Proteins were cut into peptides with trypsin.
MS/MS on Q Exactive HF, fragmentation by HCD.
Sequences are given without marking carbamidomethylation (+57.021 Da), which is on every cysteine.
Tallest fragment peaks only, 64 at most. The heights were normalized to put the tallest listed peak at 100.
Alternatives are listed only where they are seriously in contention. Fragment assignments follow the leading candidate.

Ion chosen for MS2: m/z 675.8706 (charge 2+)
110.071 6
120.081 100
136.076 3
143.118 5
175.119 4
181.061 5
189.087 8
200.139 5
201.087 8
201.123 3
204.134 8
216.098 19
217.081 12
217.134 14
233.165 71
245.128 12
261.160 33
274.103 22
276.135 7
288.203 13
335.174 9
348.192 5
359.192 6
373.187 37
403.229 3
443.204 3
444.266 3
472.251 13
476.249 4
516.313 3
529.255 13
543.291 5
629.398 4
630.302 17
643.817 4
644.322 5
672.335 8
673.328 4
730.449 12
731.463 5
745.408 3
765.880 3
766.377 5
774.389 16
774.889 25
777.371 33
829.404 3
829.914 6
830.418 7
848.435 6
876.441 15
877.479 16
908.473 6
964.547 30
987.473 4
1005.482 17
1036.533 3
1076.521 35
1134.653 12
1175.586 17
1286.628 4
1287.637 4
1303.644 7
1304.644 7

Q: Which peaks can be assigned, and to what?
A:
mz,ion
120.081,F immonium
175.119,y1
189.087,a2
217.081,b2
274.103,b3
288.203,y2
403.229,y3
516.313,y4
629.398,y5
730.449,y6
964.547,y8
1134.653,y10

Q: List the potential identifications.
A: SEGLSFTLIDLR
Chance of being right: 99%
Apparently also in the isolation window: FLSQPFQVAEVFTGHMGK (3+, m/z 675.01): y2 204.134, b2 261.160, y3 335.174, b3 348.192, b4 476.249, y5 529.255, y6 630.302, y7 777.371, b7 848.435, y8 876.441, y9 1005.482, y10 1076.521, y11 1175.586, y12 1303.644